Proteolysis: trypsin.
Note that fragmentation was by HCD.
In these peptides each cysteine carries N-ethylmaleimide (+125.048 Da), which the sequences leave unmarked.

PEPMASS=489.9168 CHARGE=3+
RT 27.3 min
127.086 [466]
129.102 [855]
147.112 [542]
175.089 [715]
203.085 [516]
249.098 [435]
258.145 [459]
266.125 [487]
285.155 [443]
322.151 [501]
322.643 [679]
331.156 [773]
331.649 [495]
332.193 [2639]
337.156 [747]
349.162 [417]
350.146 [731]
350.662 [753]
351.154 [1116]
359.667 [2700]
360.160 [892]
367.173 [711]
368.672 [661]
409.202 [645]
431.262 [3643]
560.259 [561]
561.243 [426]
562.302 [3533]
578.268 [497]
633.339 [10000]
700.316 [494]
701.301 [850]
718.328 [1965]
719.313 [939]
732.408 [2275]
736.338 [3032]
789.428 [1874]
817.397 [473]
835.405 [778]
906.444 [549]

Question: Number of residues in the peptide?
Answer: A total of 14 residues.

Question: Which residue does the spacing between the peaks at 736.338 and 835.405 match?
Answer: The gap comes to 99.067. The residue that fits is valine (V), residue mass 99.068.

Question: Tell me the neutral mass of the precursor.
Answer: 1466.729 Da, from (m/z − 1.00728) × 3.

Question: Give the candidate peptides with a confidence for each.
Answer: QHTPNTGVAMVGQK, probability 99%

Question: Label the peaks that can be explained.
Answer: y6 at 633.339; y4 at 431.262; y5 at 562.302; b7 at 736.338; b7-H2O++ at 359.667; y3 at 332.193; y7 at 732.408; b7-H2O at 718.328; y8 at 789.428; b7-NH3 at 719.313; b7-NH3++ at 360.160; y1-H2O at 129.102; b8 at 835.405; b6-H2O++ at 331.156; b3-NH3 at 350.146; internal AM-CO at 175.089; b3 at 367.173; b7++ at 368.672; b8-H2O++ at 409.202; b5-H2O at 560.259; b9 at 906.444; y1 at 147.112; internal AM at 203.085; b5 at 578.268; b6-NH3++ at 331.649; b2 at 266.125; b8-H2O at 817.397; y2-NH3 at 258.145; internal VGQ at 285.155; b2-NH3 at 249.098; b5-NH3 at 561.243; b3-H2O at 349.162